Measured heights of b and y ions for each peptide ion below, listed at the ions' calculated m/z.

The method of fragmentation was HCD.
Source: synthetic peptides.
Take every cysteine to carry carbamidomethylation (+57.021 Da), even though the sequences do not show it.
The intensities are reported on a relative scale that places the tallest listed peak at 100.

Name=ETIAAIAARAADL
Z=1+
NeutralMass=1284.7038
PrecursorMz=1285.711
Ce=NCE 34
| peak_mz | int | assignment |
| ----- | ----- | ----- |
| 231.10 | 3 | b(2) |
| 344.18 | 6 | b(3) |
| 415.22 | 11 | b(4) |
| 486.26 | 22 | b(5) |
| 545.30 | 2 | y(5) |
| 599.34 | 8 | b(6) |
| 616.34 | 3 | y(6) |
| 670.38 | 6 | b(7) |
| 687.38 | 4 | y(7) |
| 800.46 | 2 | y(8) |
| 897.52 | 16 | b(9) |
| 942.54 | 2 | y(10) |
| 1039.59 | 4 | b(11) |
| 1154.62 | 100 | b(12) |
| 1156.67 | 9 | y(12) |
END

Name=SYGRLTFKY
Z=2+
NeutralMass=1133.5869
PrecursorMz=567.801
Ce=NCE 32
| peak_mz | int | assignment |
| ----- | ----- | ----- |
| 182.08 | 25 | y(1) |
| 251.10 | 10 | b(2) |
| 308.12 | 1 | b(3) |
| 310.18 | 34 | y(2) |
| 339.68 | 2 | b(6)^2 |
| 442.75 | 3 | y(7)^2 |
| 457.24 | 5 | y(3) |
| 464.23 | 18 | b(4) |
| 477.26 | 11 | b(8)^2 |
| 524.28 | 4 | y(8)^2 |
| 558.29 | 2 | y(4) |
| 577.31 | 8 | b(5) |
| 671.38 | 1 | y(5) |
| 678.36 | 48 | b(6) |
| 825.43 | 100 | b(7) |
| 827.48 | 1 | y(6) |
| 884.50 | 25 | y(7) |
| 953.52 | 25 | b(8) |
| 1047.56 | 2 | y(8) |
END

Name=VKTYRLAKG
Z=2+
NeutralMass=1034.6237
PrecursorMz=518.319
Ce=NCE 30
| peak_mz | int | assignment |
| ----- | ----- | ----- |
| 204.13 | 11 | y(2) |
| 228.17 | 20 | b(2) |
| 275.17 | 2 | y(3) |
| 329.22 | 3 | b(3) |
| 404.74 | 2 | y(7)^2 |
| 416.76 | 1 | b(7)^2 |
| 468.78 | 44 | y(8)^2 |
| 480.80 | 15 | b(8)^2 |
| 492.28 | 1 | b(4) |
| 544.36 | 3 | y(5) |
| 707.42 | 15 | y(6) |
| 761.47 | 2 | b(6) |
| 808.47 | 100 | y(7) |
| 832.50 | 13 | b(7) |
| 936.56 | 7 | y(8) |
END

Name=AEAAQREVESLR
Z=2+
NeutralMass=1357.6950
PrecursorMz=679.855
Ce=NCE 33
| peak_mz | int | assignment |
| ----- | ----- | ----- |
| 175.12 | 44 | y(1) |
| 201.09 | 24 | b(2) |
| 272.12 | 19 | b(3) |
| 288.20 | 4 | y(2) |
| 343.16 | 6 | b(4) |
| 375.24 | 31 | y(3) |
| 428.22 | 1 | b(8)^2 |
| 444.75 | 2 | y(7)^2 |
| 504.28 | 8 | y(4) |
| 508.78 | 2 | y(8)^2 |
| 544.30 | 5 | y(9)^2 |
| 579.81 | 100 | y(10)^2 |
| 603.35 | 14 | y(5) |
| 627.32 | 5 | b(6) |
| 644.34 | 4 | y(11)^2 |
| 732.39 | 18 | y(6) |
| 756.36 | 6 | b(7) |
| 855.43 | 6 | b(8) |
| 984.47 | 30 | b(9) |
| 1071.51 | 15 | b(10) |
| 1184.59 | 15 | b(11) |
END